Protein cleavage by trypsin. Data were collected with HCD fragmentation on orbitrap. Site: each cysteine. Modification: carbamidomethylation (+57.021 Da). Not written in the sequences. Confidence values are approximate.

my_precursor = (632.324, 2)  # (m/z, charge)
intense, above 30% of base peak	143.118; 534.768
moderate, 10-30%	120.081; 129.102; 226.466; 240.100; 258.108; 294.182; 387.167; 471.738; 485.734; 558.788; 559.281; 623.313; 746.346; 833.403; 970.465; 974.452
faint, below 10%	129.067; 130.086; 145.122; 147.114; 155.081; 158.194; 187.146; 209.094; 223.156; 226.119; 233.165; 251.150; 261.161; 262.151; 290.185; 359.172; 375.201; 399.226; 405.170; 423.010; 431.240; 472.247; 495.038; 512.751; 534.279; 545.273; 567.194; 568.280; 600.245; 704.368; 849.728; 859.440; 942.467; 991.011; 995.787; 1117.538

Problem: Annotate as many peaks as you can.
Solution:
* 147.11 = y1
* 294.18 = y2
* 431.24 = y3
* 746.35 = y6
* 859.44 = y7
* 974.45 = y8
* 558.79 = y9 2+
* 290.19 = b2
* 704.37 = b6
* 833.40 = b7
* 970.47 = b8
* 485.73 = b8 2+
* 1117.54 = b9
* 129.10 = y1-H2O
* 130.09 = y1-NH3
* 942.47 = a8
* 623.31 = precursor-H2O 2+
* 120.08 = immonium F

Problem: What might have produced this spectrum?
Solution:
1) FK(me)DLGEEHFK (fairly high)